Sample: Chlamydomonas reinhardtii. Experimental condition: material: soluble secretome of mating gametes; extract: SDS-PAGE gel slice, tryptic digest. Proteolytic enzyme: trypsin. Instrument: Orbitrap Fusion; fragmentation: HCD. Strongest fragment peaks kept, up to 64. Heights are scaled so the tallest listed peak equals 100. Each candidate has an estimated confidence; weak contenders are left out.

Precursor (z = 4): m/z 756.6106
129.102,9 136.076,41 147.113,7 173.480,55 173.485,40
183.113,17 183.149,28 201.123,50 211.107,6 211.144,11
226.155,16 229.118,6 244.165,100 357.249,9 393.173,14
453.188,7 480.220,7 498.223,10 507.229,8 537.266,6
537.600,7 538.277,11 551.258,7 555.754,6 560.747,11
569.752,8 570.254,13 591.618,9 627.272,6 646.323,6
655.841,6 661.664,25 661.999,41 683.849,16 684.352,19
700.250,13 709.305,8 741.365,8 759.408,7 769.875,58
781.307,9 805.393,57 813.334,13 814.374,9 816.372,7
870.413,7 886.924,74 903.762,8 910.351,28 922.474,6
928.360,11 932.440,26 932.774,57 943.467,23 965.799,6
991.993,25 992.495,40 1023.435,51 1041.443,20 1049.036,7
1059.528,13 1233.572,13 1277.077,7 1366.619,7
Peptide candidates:
* EVSC(cam)WHEIPLYAGDGHLHYIC(cam)EIPK (firm)
Molecular formula: C137H199N35O39S2
Monoisotopic mass: 3022.4106 Da
Error: +0.9 ppm
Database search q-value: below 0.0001
Protein: Soluble inorganic pyrophosphatase 1, chloroplastic (ppa1, Q93Y52)
Protein positions: 69-93
Neutral mass: 3022.413 Da
Stretches of unproven order: E1-V2, S3-E7, G15-L17, C21-E22
Fragment matches:
ion	m/z
y2	244.165
y15++	886.924
y13++	769.875
y14++	805.393
y23+++ isotope	932.774
b8-H2O	1023.435
a2	201.123
y17+++ isotope	661.999
Imm-Y	136.076
y17++ isotope	992.495
int(IP-CO)	183.149
b7-H2O	910.351
y23+++	932.440
y17+++	661.664
y17++	991.993
y16++	943.467
b8	1041.443
y11++ isotope	684.352
y11++	683.849
y2-H2O	226.155
y8	1059.528
b10-H2O	1233.572
b7	928.360
int(IP)	211.144
b9-H2O++	560.747
y15+++	591.618
y1-H2O	129.102
b6-H2O	781.307
y3	357.249
y12++	741.365
b9++	569.752
y14+++ isotope	537.600
int(WHE)	453.188
y6	759.408
y1	147.113
b2	229.118
y14+++	537.266
b2-H2O	211.107
y7	922.474
y5	646.323